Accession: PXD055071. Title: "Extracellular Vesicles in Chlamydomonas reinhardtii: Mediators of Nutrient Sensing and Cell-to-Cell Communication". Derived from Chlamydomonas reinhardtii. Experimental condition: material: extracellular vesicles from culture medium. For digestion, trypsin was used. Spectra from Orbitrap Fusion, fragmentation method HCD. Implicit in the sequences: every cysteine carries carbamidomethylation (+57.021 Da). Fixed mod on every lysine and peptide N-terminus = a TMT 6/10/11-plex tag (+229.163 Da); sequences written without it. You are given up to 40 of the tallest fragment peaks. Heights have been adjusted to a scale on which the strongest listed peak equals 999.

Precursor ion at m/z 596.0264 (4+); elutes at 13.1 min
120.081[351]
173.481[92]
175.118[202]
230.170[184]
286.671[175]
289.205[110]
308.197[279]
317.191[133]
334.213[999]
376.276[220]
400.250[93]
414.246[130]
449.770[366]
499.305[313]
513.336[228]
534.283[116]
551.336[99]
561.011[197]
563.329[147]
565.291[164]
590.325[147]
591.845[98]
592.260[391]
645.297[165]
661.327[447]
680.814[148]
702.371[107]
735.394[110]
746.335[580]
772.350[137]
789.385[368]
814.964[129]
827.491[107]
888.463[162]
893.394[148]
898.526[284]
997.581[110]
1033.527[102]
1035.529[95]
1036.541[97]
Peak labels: y1 +K at 376.276, y2 +H at 513.336, y7++ at 565.291, y8++ +C at 645.297, y9++ +A at 680.814, b3 +CSD at 592.260, b5 +PG at 746.335, b6 +F at 893.394, imm(F) at 120.081, whole tag at 230.170
Possible identities: {"CSDPGFQACCQNDVHK": "99%"}
Chemical formula: C92[13C]8H155N27[15N]2O32S3
Calculated monoisotopic mass: 2380.0764 Da
Mass error: +0.0 ppm
Protein match: Pherophorin domain-containing protein (CHLRE_24g755997v5, A0A2K3CN56)
Protein's organism: Chlamydomonas reinhardtii
Neutral mass: 2380.076 Da
Order not shown by the fragments: C1-D3, P4-G5, C10-V14